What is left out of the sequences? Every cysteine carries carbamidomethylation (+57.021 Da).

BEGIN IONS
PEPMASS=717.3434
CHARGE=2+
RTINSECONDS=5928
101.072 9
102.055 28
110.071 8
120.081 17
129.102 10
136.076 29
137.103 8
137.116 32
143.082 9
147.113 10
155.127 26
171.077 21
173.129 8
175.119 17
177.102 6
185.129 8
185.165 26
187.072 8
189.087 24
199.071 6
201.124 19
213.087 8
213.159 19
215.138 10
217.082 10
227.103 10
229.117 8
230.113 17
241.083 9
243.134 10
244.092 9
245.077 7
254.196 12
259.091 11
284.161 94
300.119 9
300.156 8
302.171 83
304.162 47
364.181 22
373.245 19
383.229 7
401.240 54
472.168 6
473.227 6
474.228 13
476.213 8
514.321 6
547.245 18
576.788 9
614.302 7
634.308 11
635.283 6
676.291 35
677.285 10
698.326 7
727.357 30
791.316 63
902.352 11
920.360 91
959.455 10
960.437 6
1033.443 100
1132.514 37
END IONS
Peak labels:
- 175.119: y1 +R
- 304.162: y2 +E
- 476.213: y4 +GD
- 547.245: y5 +A
- 676.291: y6 +E
- 791.316: y7 +N(deam)
- 920.360: y8 +E
- 1033.443: y9 +I
- 1132.514: y10 +V
- 189.087: b2 +TS
- 302.171: b3 +L
- 401.240: b4 +V
- 514.321: b5 +I
- 902.352: y8-H2O
- 614.302: y11-H2O++
- 171.077: b2-H2O
- 284.161: b3-H2O
- 383.229: b4-H2O
- 373.245: a4
- 173.129: int. SL-CO
- 185.165: int. LV-CO
- 201.124: int. SL
- 213.159: int. LV
- 215.138: int. IE-CO
- 217.082: int. EN(deam)-CO
- 243.134: int. IE
- 244.092: int. AGD
- 245.077: int. EN(deam)
- 102.055: imm E
Possible peptides:
  TSLVIEN(deam)EAGDER, 99%
Mods: deamidation on N7 | Chemical formula: C58H96N16O26 | Theoretical neutral mass: 1432.6682 Da | Precursor error: +2.8 ppm | Matched intensity: 68%

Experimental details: Organism of origin: Homo sapiens. Experimental condition: material: breast tumour tissue (FFPE) spiked with super-SILAC mix. MS/MS fragmentation: HCD.